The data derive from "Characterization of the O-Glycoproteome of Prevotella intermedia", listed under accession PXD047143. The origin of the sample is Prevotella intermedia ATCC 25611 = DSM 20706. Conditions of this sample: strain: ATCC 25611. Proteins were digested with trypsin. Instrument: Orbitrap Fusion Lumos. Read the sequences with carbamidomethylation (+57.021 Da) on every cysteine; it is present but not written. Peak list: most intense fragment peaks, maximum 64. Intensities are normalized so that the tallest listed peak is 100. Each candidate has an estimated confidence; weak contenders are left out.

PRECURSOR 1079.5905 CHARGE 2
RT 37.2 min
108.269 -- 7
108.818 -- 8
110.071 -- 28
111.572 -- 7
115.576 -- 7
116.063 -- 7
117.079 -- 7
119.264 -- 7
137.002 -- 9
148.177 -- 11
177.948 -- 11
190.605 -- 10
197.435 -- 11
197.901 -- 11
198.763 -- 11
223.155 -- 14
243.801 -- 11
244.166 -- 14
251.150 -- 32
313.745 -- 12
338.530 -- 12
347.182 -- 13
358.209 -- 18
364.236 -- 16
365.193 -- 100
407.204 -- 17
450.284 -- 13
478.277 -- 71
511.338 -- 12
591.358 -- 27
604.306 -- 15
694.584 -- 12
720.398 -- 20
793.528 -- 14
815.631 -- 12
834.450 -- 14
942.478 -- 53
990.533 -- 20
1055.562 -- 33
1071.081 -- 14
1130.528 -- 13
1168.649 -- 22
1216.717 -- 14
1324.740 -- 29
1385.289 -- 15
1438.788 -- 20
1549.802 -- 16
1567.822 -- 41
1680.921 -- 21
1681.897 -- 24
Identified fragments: imm(H) at 110.071; internal HL-CO at 223.155; y2 at 244.166; internal HL at 251.150; b3-H2O at 347.182; y3 at 358.209; internal HLI at 364.236; b3 at 365.193; a4 at 450.284; b4 at 478.277; b5 at 591.358; b6 at 720.398; b7 at 834.450; y9 at 942.478; b9 at 990.533; y10 at 1055.562; precursor-NH3(2+) at 1071.081; y11 at 1168.649; b11 at 1216.717; y13 at 1324.740; y14 at 1438.788; y15-H2O at 1549.802; y15 at 1567.822; y16 at 1680.921
Candidate peptides:
- VQHLIENGVIIGSGFHVNPK [99%]
PTMs: none
Theoretical neutral mass: 2157.1695 Da
Precursor mass error: -1.4 ppm
Residues the ladder does not order: V1-H3, G8-V9, G12-V17, P19-K20